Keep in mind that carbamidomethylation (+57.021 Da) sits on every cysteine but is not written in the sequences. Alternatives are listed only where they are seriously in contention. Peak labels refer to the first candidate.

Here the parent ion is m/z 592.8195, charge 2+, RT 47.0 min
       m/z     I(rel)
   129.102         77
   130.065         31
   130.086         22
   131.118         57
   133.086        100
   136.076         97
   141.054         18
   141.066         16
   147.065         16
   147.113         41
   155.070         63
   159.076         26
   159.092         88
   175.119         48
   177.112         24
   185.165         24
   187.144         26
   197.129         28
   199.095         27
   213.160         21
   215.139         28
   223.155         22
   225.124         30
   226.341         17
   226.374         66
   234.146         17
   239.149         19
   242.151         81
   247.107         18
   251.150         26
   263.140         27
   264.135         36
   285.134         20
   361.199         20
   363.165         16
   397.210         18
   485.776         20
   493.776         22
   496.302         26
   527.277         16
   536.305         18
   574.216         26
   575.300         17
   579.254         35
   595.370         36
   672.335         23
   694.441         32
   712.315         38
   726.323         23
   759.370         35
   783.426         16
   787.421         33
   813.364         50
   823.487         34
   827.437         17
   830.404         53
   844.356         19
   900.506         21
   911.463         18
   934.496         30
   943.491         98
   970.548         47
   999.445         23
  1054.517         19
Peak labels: 147.113 (y1 +K) | 234.146 (y2 +S) | 397.210 (y3 +Y) | 672.335 (y5 +FQ) | 759.370 (y6 +S) | 830.404 (y7 +A) | 943.491 (y8 +L) | 242.151 (b2 +LQ) | 129.102 (y1-H2O) | 130.086 (y1-NH3) | 1054.517 (y9-NH3) | 527.277 (y9-H2O^2) | 225.124 (b2-NH3) | 363.165 (internal SFQ) | 136.076 (imm(Y))
Best candidate: LQLASFQYSK
P(correct): 99%
Other possibilities: none close
PTMs: none
Formula: C55H85N13O16
Matched intensity: 30%
Cleavages seen: 7 of 9
Species: Homo sapiens
Observed mass: 1183.624 Da
Residues whose order the peaks leave open: L1-Q2, F6-Q7

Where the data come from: Taxonomy: Homo sapiens. Sample conditions: strain: MCF7; material: cells; extract: pan-14-3-3 immunoprecipitation. Proteolysis: trypsin. The spectra come from Orbitrap Exploris 480, and fragmentation was by HCD.